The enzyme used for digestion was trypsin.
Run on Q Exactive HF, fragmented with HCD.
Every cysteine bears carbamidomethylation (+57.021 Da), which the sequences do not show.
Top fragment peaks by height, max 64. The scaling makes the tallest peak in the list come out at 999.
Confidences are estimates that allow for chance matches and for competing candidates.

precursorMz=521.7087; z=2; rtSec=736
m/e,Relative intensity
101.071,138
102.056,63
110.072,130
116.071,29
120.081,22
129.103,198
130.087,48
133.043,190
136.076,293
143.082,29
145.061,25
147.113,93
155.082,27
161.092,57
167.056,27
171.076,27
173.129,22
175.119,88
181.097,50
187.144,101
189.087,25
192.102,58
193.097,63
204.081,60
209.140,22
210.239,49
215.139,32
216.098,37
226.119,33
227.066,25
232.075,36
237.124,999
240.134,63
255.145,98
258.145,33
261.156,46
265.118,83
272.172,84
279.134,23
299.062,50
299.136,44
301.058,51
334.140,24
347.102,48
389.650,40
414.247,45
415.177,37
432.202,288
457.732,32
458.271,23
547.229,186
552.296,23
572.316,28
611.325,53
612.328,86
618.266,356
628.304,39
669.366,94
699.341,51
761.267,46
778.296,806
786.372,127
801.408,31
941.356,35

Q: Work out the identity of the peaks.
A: 133.043 = immonium C(cam); 136.076 = immonium Y; 175.119 = y1; 204.081 = internal-CA-CO; 232.075 = internal-CA; 237.124 = a2; 255.145 = y2-NH3; 265.118 = b2; 272.172 = y2; 347.102 = internal-CAD; 389.650 = y6²⁺; 415.177 = y3-NH3; 432.202 = y3; 547.229 = y4; 618.266 = y5; 761.267 = y6-NH3; 778.296 = y6; 941.356 = y7

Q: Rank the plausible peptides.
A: TYCADCPR
Match confidence: 0.99

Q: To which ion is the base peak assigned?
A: It is a2 at m/z 237.124: the first 2 residues (TY), charge 1+, minus CO.

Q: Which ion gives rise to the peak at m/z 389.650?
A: m/z 389.650 corresponds to y6²⁺, i.e. the last 6 residues (CADCPR), charge 2+.

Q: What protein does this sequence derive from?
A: Sushi, von Willebrand factor type A, EGF and pentraxin domain-containing protein 1-like (LOC116304347, A0A6P8IUS3, Actinia tenebrosa), residues 658 to 665.

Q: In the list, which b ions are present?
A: b2.